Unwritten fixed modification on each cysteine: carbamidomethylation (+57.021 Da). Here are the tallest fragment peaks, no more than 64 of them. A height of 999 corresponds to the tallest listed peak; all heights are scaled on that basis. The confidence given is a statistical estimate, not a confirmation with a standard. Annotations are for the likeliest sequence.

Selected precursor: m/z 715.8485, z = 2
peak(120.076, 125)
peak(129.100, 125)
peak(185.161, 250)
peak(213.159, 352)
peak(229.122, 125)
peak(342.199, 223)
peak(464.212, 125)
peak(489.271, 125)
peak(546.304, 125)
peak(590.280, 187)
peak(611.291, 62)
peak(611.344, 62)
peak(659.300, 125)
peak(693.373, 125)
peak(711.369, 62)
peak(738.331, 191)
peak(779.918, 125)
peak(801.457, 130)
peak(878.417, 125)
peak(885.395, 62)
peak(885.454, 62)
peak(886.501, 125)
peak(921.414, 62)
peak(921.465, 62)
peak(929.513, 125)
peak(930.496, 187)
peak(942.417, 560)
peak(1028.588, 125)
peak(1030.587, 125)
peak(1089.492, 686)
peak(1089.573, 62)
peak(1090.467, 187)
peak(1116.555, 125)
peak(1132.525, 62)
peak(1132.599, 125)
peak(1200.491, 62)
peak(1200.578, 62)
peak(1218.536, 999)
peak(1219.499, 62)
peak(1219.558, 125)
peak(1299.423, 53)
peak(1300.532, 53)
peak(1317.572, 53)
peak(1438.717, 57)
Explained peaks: 1218.536 -> y10, 1089.492 -> y9, 942.417 -> y8, 213.159 -> b2, 185.161 -> a2, 342.199 -> b3, 738.331 -> y6, 129.100 -> y1-H2O, 489.271 -> b4, 659.300 -> y11 2+, 693.373 -> b6, 878.417 -> y8-CH4SO, 885.395 -> y7
Rank 1: LVEFGFSDEM[+15.9949]IK, 0.99
Monoisotopic mass: 1429.6799 Da
Stretches of unproven order: S7-K12

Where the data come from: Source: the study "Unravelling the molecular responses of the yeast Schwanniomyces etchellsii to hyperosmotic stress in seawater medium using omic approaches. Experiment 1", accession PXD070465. Conditions of this sample: organism: Schwanniomyces etchellsii; strain: CECT 11406; material: yeast cells. The protease used was trypsin. The instrument was TripleTOF 6600+.